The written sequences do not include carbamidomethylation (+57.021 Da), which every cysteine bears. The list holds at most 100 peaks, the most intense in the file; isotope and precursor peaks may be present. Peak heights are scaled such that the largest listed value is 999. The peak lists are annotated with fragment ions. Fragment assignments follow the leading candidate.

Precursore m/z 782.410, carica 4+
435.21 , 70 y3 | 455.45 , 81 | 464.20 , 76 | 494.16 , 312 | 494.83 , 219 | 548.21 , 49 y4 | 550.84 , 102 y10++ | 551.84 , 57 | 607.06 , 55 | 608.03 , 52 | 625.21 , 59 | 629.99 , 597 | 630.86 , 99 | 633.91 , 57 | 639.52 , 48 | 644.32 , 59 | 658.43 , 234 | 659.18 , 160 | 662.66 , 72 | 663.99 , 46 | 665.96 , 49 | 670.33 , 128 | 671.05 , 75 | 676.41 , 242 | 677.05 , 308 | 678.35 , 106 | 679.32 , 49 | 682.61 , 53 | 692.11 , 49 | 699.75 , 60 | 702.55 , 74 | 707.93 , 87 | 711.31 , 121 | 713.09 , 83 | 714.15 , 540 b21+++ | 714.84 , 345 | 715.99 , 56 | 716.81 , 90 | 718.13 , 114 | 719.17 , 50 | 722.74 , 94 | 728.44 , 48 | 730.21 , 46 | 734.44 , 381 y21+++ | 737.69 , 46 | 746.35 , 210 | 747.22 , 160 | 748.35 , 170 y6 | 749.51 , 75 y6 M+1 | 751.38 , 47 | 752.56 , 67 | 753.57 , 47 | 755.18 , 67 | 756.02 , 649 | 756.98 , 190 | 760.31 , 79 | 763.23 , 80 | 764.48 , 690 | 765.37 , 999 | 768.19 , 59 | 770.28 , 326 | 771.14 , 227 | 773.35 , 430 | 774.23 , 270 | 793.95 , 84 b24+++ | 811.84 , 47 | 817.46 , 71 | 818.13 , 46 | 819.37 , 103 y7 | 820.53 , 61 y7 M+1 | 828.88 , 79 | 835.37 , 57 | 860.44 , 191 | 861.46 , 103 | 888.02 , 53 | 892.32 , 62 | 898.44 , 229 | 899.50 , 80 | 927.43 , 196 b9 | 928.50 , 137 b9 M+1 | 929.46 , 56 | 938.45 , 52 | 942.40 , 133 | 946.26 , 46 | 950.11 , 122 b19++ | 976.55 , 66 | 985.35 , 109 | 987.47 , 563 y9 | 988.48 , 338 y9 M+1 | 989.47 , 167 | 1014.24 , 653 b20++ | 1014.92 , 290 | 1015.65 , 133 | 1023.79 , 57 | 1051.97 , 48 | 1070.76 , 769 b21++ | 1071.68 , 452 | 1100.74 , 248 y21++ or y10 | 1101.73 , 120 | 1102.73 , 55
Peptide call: NRPNSAGTEPGPSPRPVLAQLPAAAELMER - probable, 90%
Modifications: none
Formula: C133H220N42O43S
Matched intensity: 28%
Backbone bonds with an ion: 8 of 29
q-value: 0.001
Protein match: Uncharacterized protein (CHLRE_16g650700v5, A0A2K3CST5)
Position in protein: 67-96
Precursor neutral mass: 3125.611 Da
Residues the ladder does not order: N1-E9, P10-A19, P22-A23, A25-E26, M28-R30

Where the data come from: organism=Chlamydomonas reinhardtii. Sample details: run type: fraction series; strain: UTEX 2337 (cell wall-less); material: whole cells; extract: nuclear extract (CelLytic PN kit); method: size exclusion fractionation (BioSep-SEC-s4000), Orbitrap Fusion; fraction: 14. Digestion: trypsin. Low-resolution MS/MS; allow 0.5 m/z on fragment masses.